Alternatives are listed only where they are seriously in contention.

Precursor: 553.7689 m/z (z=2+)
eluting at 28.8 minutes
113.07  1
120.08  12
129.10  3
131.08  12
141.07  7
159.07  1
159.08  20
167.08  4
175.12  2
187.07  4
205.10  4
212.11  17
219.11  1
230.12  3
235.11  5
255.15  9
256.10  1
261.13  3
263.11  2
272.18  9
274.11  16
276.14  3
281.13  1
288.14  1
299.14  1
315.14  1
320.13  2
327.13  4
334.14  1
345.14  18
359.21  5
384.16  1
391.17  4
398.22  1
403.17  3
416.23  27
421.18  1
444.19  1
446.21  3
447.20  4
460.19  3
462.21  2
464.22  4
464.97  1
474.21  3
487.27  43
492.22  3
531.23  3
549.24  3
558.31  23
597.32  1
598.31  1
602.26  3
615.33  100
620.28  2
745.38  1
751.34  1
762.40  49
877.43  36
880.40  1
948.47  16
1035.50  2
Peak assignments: {"175.12": "y_1", "272.18": "y_2", "359.21": "y_3", "416.23": "y_4", "487.27": "y_5", "558.31": "y_6", "615.33": "y_7", "762.40": "y_8", "877.43": "y_9", "948.47": "y_10", "1035.50": "y_11", "159.08": "b_2", "230.12": "b_3", "345.14": "b_4", "492.22": "b_5", "549.24": "b_6", "620.28": "b_7", "255.15": "y_2-NH3", "398.22": "y_4-H2O", "597.32": "y_7-H2O", "598.31": "y_7-NH3", "141.07": "b_2-H2O", "212.11": "b_3-H2O", "327.13": "b_4-H2O", "474.21": "b_5-H2O", "531.23": "b_6-H2O", "602.26": "b_7-H2O", "131.08": "a_2", "464.22": "a_5", "187.07": "int. AD", "205.10": "int. FG", "235.11": "int. DF-CO", "256.10": "int. SAD-H2O", "263.11": "int. DF", "274.11": "int. SAD", "276.14": "int. FGA", "320.13": "int. DFG", "334.14": "int. ADF", "391.17": "int. ADFG", "421.18": "int. SADF", "120.08": "imm. F"}
Top hit: ASADFGAAGSPR (99%)
PTMs: none
Formula: C46H71N15O17
Theoretical neutral mass: 1105.5152 Da
Precursor error: +7.2 ppm
Explained intensity: 92%
Bond coverage: 11 of 11
Source protein: Suppressor APC domain-containing protein 2 (SAPCD2, Q86UD0)
Taxon: Homo sapiens
Observed mass: 1105.523 Da

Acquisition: Derived from Homo sapiens. The proteins underwent trypsin digestion. Tandem mass spectra were obtained by HCD.